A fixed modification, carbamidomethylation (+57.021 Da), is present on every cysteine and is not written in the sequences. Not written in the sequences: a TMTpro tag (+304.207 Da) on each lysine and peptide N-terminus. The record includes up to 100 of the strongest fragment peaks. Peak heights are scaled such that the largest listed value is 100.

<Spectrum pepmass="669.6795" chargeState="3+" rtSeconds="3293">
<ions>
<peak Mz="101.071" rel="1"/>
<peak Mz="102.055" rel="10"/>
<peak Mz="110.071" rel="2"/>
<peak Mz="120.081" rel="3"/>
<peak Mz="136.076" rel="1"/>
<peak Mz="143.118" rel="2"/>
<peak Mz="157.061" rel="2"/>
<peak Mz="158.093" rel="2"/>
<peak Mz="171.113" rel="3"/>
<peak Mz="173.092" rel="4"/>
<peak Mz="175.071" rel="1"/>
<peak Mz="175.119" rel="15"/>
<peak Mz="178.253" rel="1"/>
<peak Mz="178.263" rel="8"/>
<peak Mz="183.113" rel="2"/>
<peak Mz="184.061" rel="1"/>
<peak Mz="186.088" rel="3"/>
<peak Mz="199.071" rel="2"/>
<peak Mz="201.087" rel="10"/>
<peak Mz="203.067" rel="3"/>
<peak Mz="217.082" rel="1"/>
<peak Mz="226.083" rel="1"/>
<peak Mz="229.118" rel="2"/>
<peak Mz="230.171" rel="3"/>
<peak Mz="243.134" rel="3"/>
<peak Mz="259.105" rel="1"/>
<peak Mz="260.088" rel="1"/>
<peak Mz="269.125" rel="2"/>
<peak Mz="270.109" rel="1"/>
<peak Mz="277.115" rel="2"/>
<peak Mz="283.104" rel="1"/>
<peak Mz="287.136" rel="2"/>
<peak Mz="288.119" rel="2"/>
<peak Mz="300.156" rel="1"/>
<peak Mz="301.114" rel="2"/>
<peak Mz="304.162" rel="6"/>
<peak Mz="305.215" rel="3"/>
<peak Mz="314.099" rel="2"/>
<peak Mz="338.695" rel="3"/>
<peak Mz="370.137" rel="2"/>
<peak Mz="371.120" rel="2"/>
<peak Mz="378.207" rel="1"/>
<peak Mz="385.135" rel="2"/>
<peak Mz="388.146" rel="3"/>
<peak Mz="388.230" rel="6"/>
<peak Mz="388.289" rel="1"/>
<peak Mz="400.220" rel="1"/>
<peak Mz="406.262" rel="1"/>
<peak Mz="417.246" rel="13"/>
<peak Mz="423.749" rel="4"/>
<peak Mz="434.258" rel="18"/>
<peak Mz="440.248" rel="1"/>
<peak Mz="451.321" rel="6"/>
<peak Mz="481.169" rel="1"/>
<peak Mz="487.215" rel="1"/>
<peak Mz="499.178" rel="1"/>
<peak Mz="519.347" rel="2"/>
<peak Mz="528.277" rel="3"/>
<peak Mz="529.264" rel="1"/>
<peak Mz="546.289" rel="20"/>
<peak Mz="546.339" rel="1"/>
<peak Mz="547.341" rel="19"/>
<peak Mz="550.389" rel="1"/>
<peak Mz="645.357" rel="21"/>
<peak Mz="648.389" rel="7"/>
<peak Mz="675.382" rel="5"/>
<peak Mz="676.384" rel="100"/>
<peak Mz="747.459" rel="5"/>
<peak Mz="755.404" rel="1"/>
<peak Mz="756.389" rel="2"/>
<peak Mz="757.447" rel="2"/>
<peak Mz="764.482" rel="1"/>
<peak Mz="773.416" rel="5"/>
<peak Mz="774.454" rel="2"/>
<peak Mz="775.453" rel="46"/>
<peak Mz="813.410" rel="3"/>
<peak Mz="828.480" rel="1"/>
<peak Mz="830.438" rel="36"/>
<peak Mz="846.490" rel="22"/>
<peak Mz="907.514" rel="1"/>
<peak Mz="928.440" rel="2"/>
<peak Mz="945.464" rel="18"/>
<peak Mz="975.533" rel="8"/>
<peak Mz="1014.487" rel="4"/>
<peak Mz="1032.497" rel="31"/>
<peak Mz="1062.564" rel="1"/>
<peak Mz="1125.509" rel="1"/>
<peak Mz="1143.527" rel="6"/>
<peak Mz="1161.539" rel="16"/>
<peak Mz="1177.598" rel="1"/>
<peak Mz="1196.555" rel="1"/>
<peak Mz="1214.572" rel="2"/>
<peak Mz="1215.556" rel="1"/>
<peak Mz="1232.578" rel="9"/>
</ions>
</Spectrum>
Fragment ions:
m/z 175.12: y1 +R
m/z 304.16: y2 +E
m/z 417.25: y3 +L
m/z 546.29: y4 +E
m/z 645.36: y5 +V
m/z 773.42: y6 +Q
m/z 830.44: y7 +G
m/z 945.46: y8 +D
m/z 1032.50: y9 +S
m/z 1161.54: y10 +E
m/z 1232.58: y11 +A
m/z 434.26: b1 +E
m/z 547.34: b2 +L
m/z 676.38: b3 +E
m/z 775.45: b4 +V
m/z 846.49: b5 +A
m/z 975.53: b6 +E
m/z 1062.56: b7 +S
m/z 1177.60: b8 +D
m/z 158.09: y1-NH3
m/z 287.14: y2-NH3
m/z 400.22: y3-NH3
m/z 528.28: y4-H2O
m/z 529.26: y4-NH3
m/z 755.40: y6-H2O
m/z 756.39: y6-NH3
m/z 378.21: y6-H2O++
m/z 813.41: y7-NH3
m/z 928.44: y8-NH3
m/z 1014.49: y9-H2O
m/z 1143.53: y10-H2O
m/z 1214.57: y11-H2O
m/z 1215.56: y11-NH3
m/z 757.45: b4-H2O
m/z 828.48: b5-H2O
m/z 406.26: a1
m/z 519.35: a2
m/z 648.39: a3
m/z 747.46: a4
m/z 143.12: VA-CO internal
m/z 171.11: VA internal
m/z 173.09: AE-CO internal
m/z 175.07: SD-CO internal
m/z 186.09: GQ internal
m/z 199.07: ES-H2O internal
m/z 201.09: AE internal
m/z 203.07: SD internal
m/z 217.08: ES internal
m/z 229.12: EV internal
m/z 243.13: LE internal
m/z 260.09: SDG internal
m/z 270.11: AES-H2O internal
m/z 288.12: AES internal
m/z 300.16: EVA internal
m/z 301.11: DGQ internal
m/z 388.15: SDGQ internal
m/z 101.07: Q immonium
m/z 102.06: E immonium
m/z 305.22: intact tag
Call: ELEVAESDGQVELER, probability 0.99
Mods: only the fixed ones
Chemical formula: C78[13C]7H140N20[15N]2O33
Calculated mass: 2006.0129 Da
Error: +1.9 ppm
Backbone bonds with an ion: 14 of 14
Organism: Mus musculus
Order not fixed by the main ion series: none

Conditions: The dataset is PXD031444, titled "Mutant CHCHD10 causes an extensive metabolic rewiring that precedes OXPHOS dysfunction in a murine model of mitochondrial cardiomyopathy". The biological source of the sample is Mus musculus. The study asks how mutant CHCHD10 drives metabolic rewiring and the mitochondrial integrated stress response in the heart before bioenergetic failure. Heart tissue from CHCHD10 knock-in mutant mice and wild-type controls was profiled by proteomics. Conditions of this sample: material: heart. Digestion of the proteins employed trypsin. MS instrument: Orbitrap Fusion Lumos | fragmentation: HCD.